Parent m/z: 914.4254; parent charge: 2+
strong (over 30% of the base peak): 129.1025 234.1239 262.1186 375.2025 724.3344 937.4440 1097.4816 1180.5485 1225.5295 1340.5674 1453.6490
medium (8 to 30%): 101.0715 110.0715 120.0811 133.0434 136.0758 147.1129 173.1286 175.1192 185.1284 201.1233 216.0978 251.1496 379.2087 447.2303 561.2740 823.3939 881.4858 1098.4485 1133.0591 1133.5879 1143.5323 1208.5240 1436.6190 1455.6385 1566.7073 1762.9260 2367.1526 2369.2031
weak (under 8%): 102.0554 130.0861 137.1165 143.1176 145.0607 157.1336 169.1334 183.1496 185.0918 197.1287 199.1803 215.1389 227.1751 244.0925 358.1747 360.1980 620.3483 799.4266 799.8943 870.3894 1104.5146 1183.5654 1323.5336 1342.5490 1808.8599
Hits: unknown
Neutral mass: 1826.836 Da

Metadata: This sample is of Gallus gallus origin. The study compares the protein composition of mitotic chromosome scaffolds from chicken cells with the condensin subunit SMC2 switched on or off. It uses SILAC labelling so that both conditions are mixed and quantified within the same runs. Experimental condition: material: mitotic chromosome scaffold; silac mix: SMC2 on versus SMC2 off. Enzyme used for proteolysis: trypsin. These spectra were measured on LTQ Orbitrap Velos.